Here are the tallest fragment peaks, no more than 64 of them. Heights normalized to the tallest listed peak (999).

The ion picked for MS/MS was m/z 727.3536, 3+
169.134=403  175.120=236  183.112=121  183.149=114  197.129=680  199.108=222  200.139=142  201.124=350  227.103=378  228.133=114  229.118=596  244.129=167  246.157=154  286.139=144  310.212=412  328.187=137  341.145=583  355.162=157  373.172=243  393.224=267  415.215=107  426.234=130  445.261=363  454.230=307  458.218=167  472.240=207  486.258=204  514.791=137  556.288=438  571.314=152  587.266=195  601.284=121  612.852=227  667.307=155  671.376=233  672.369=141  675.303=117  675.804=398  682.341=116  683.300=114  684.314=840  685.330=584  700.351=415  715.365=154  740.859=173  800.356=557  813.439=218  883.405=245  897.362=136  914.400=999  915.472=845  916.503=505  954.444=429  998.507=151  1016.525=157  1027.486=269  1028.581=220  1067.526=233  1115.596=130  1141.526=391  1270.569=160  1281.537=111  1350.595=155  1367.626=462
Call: IDVSGVELPENLNDEYFAR
Reliability: 0.99
Modified residues: none | Mass error: -2.0 ppm | Cleavages seen: 17 of 18 | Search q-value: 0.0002 | Protein match: 60S ribosomal protein L6 (PSYICH_LOCUS9809, A0A9P0D5C6) | Protein's organism: Psylliodes chrysocephalus
Fragment assignments:
mz,ion
175.12,y1
199.11,PE-28 internal
200.14,NL-28 internal
201.12,a2
227.10,PE internal
228.13,NL internal
229.12,b2
244.13,VSG internal
246.16,y2
286.14,GVE internal
328.19,b3
341.15,PEN internal
373.17,SGVE internal
393.22,y3
415.22,b4
454.23,b5-18
472.24,b5
556.29,y4
571.31,b6
675.30,y11-18^2+
675.80,y11-17^2+
682.34,b7-18
683.30,PENLND internal
684.31,y11^2+
685.33,y5
700.35,b7
740.86,y12^2+
800.36,y6
813.44,b8
914.40,y7
1027.49,y8
1141.53,y9
1270.57,y10
1350.60,y11-17
1367.63,y11
Probable co-eluting peptide: SKIEQELSTVIADYDEITK, 3+, precursor 728.04. Ions: b6 715.37, y7 883.41, b8 915.47, y8 954.44, b9 1016.53, y9 1067.53, b10 1115.60

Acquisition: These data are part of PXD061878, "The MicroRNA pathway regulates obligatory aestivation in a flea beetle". The sample material stems from Psylliodes chrysocephalus. The sample was digested using trypsin. Measured on Q Exactive (HCD).